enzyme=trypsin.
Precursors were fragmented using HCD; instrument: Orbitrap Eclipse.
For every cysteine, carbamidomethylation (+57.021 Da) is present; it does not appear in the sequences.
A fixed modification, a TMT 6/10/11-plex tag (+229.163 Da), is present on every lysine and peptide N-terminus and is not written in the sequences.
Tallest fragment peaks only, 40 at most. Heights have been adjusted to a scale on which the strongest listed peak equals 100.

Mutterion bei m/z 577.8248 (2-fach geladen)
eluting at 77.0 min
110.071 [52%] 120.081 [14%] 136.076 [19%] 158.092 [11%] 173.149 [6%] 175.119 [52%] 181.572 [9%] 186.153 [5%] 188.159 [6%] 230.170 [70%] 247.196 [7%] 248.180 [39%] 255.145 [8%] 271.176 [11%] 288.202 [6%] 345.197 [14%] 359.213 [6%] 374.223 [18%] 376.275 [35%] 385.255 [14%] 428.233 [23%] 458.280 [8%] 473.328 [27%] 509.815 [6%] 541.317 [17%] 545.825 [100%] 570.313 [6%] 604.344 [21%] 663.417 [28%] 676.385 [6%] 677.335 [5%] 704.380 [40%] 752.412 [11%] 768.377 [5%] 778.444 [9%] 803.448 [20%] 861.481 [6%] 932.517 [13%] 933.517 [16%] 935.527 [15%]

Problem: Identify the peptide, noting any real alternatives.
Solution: M(ox)DLYVLR - 0.99

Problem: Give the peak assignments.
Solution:
136.076 → imm. Y
158.092 → y1-NH3
175.119 → y1
230.170 → tag ion
271.176 → y2-NH3
288.202 → y2
428.233 → b2-CH4SO
541.317 → b3-CH4SO
545.825 → parent-CH4SO(2+)
663.417 → y5
704.380 → b4-CH4SO
768.377 → b4
778.444 → y6
803.448 → b5-CH4SO

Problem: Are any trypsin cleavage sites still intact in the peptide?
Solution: The peptide contains none.

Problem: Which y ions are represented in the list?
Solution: y1, y2, y5 and y6.